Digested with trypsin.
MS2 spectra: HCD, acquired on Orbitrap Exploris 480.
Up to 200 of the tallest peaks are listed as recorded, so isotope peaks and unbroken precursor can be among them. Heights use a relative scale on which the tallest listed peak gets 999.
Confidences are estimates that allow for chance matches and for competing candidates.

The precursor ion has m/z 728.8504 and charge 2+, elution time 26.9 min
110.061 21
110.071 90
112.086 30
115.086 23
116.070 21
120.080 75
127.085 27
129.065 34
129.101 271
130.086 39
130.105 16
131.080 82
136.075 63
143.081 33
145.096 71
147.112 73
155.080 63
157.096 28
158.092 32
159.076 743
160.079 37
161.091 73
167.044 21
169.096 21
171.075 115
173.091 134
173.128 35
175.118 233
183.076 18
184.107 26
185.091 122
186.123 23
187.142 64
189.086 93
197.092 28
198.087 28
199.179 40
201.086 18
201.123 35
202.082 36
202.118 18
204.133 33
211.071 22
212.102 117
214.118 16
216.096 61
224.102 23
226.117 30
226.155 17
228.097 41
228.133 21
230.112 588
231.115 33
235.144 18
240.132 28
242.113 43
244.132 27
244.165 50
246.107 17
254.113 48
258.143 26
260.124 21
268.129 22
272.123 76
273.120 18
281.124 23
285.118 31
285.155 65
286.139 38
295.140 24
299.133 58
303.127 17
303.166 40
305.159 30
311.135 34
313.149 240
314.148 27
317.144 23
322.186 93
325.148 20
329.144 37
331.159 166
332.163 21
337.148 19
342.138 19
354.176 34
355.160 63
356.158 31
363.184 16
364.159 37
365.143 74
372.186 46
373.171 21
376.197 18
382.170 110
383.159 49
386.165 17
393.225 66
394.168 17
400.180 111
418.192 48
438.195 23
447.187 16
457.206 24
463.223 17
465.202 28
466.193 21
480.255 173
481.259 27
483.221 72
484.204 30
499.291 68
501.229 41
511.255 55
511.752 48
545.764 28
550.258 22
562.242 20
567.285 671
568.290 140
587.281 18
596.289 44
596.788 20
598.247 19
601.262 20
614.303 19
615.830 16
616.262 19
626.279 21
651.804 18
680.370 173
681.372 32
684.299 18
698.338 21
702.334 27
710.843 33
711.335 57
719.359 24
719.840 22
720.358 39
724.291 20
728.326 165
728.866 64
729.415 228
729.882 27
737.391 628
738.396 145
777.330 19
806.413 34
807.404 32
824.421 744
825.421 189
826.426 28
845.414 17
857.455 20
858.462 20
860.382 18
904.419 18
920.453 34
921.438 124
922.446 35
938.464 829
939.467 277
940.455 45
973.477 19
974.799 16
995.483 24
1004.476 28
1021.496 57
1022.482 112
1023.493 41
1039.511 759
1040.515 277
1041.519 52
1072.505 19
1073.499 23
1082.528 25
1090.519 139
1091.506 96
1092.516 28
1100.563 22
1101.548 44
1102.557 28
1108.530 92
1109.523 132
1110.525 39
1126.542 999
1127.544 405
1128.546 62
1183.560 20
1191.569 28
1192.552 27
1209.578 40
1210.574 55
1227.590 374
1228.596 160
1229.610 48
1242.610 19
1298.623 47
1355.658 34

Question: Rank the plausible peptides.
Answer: TGATSTNSGISSAFR
Conf.: 99%

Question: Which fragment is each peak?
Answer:
* 1126.542 = y11
* 938.464 = y9
* 1039.511 = y10
* 824.421 = y8
* 159.076 = b2
* 567.285 = y5
* 737.391 = y7
* 230.112 = b3
* 1127.544 = y11 13C
* 1227.590 = y12
* 939.467 = y9 13C
* 1040.515 = y10 13C
* 313.149 = b4-H2O
* 175.118 = y1
* 825.421 = y8 13C
* 480.255 = y4
* 680.370 = y6
* 331.159 = b4
* 1228.596 = y12 13C
* 738.396 = y7 13C
* 568.290 = y5 13C
* 173.091 = internal AT
* 1109.523 = y11-NH3
* 921.438 = y9-NH3
* 212.102 = b3-H2O
* 171.075 = internal TS-H2O
* 1022.482 = y10-NH3
* 400.180 = b5-H2O
* 189.086 = internal TS
* 322.186 = y2
* 1108.530 = y11-H2O
* 131.080 = a2
* 120.080 = imm. F
* 161.091 = internal TS-CO
* 145.096 = internal AT-CO
* 393.225 = y3
* 155.080 = internal AT-H2O
* 1128.546 = y11 13C2
* 216.096 = internal TN
* 1021.496 = y10-H2O
* 511.255 = y10-H2O(2+)
* 1210.574 = y12-NH3
* 1041.519 = y10 13C2
* 511.752 = y10-H2O(2+) 13C
* 418.192 = b5
* 1298.623 = y13
* 372.186 = internal NSGI
* 242.113 = internal ATS-H2O
* 501.229 = b6-H2O
* 1023.493 = y10-NH3 13C
* 228.097 = internal SSA-H2O
* 1209.578 = y12-H2O
* 303.166 = a4
* 720.358 = y7-NH3
* 1110.525 = y11-NH3 13C
* 160.079 = b2 13C
* 202.082 = internal NS
* 201.123 = internal IS
* 173.128 = internal IS-CO
* 922.446 = y9-NH3 13C
* 920.453 = y9-H2O
* 129.065 = internal GA
* 806.413 = y8-H2O
* 1355.658 = y14
* 231.115 = b3 13C
* 681.372 = y6 13C
* 158.092 = y1-NH3
* 285.118 = internal STN-H2O
* 305.159 = y2-NH3
* 112.086 = imm. R-NH3
* 826.426 = y8 13C2
* 240.132 = internal SGI-H2O
* 198.087 = internal TN-H2O
* 481.259 = y4 13C
* 258.143 = internal SGI
* 317.144 = internal GATS
* 719.840 = precursor-H2O(2+)
* 550.258 = y5-NH3
* 260.124 = internal ATS
* 332.163 = b4 13C
* 614.303 = y12(2+)
* 777.330 = b9
* 376.197 = y3-NH3
* 202.118 = a3
* 303.127 = internal STN
* 463.223 = y4-NH3
* 246.107 = internal SSA